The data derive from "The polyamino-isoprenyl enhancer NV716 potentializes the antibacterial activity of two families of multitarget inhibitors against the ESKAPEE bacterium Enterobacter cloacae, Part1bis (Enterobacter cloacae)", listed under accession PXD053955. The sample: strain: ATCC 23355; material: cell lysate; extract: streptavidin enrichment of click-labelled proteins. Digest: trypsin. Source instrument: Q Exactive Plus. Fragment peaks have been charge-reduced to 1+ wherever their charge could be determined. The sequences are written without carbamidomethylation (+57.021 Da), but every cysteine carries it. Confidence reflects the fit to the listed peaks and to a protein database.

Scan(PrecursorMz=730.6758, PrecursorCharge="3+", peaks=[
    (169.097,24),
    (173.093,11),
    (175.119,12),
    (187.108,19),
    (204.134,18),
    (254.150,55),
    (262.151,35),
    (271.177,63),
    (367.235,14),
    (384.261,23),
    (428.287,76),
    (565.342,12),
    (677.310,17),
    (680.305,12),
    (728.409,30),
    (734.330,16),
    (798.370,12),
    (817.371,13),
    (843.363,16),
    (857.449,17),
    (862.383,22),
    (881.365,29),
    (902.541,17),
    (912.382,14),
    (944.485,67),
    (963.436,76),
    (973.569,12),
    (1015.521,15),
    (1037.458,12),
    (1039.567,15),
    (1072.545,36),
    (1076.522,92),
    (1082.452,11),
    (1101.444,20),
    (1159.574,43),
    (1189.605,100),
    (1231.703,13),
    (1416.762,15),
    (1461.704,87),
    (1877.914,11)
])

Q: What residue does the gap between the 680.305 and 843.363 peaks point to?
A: Peak-to-peak difference 163.058; matches tyrosine (Y), residue mass 163.063.

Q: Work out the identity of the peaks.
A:
* 428.287 = y4
* 565.342 = y5 +H
* 728.409 = y6 +Y
* 857.449 = y7 +E
* 944.485 = y8 +S
* 1015.521 = y9 +A
* 1072.545 = y10 +G
* 1159.574 = y11 +S
* 169.097 = b2 +AP
* 680.305 = b6
* 843.363 = b7 +Y
* 912.382 = b8-H2O
* 1101.444 = b10-NH3

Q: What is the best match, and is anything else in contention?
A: APFYNSYSTSGASEYHPALK (confidence 0.99)

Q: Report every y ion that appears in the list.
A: y4, y5, y6, y7, y8, y9, y10 and y11.

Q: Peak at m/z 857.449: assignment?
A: It is y7 at m/z 857.449: the last 7 residues (EYHPALK), charge 1+.

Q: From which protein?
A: Phage tail protein (HWQ14_08370, A0A7H8UCV9), residues 516 to 535.

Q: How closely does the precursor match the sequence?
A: A theoretical m/z of 730.6761 puts the error at -0.4 ppm.